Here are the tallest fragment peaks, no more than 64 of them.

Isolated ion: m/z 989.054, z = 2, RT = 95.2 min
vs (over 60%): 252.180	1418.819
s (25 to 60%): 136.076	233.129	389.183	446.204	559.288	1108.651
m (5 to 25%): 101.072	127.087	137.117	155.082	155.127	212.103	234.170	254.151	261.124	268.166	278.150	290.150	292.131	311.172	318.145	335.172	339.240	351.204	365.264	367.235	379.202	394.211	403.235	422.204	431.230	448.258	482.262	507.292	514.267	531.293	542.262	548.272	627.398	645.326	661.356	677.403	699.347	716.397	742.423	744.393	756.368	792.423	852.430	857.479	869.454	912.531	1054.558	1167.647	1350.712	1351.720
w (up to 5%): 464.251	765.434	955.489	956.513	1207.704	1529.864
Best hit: IGPYQPNVPVGIDYVIPK[Label:13C(6)15N(2)]
Confidence: very high
Modified residues: a heavy SILAC label on K18; Chemical formula: C88[13C]6H145N19[15N]2O25; Theoretical neutral mass: 1976.0862 Da; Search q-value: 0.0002; Protein: Matrin-3 (MATR3, P43243); Protein positions: 781-798
Labelled peaks: 155.127 -> y1+; 252.180 -> y2+; 365.264 -> y3+; 627.398 -> y5+; 742.423 -> y6+; 912.531 -> y8+; 1108.651 -> y10+; 1418.819 -> y13+; 268.166 -> b3+; 431.230 -> b4+; 559.288 -> b5+; 869.454 -> b8+; 1350.712 -> b13+; 137.117 -> y1-H2O+; 234.170 -> y2-H2O+; 765.434 -> y14-NH3++; 542.262 -> b5-NH3+; 852.430 -> b8-NH3+; 403.235 -> a4+; 531.293 -> a5+; 127.087 -> GP-CO internal; 155.082 -> GP internal; 212.103 -> PN internal; 233.129 -> PY-CO internal; 254.151 -> PVG internal; 261.124 -> PY internal; 292.131 -> YQ internal; 311.172 -> PNV internal; 318.145 -> GPY internal; 367.235 -> PVGI internal; 389.183 -> PYQ internal; 446.204 -> GPYQ internal; 482.262 -> PVGID internal; 507.292 -> PNVPV internal; 645.326 -> PVGIDY internal; 699.347 -> PYQPNV internal; 101.072 -> immonium Q; 136.076 -> immonium Y; 1351.720 -> b13+ 13C

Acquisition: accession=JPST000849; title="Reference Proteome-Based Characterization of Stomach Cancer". In terms of species, the sample is from Homo sapiens. Sample conditions: strain: SNU-1; material: cells; health: stomach cancer; fraction: fraction 7. For digestion, trypsin was used. Fragment spectra were generated by HCD and measured on Q Exactive.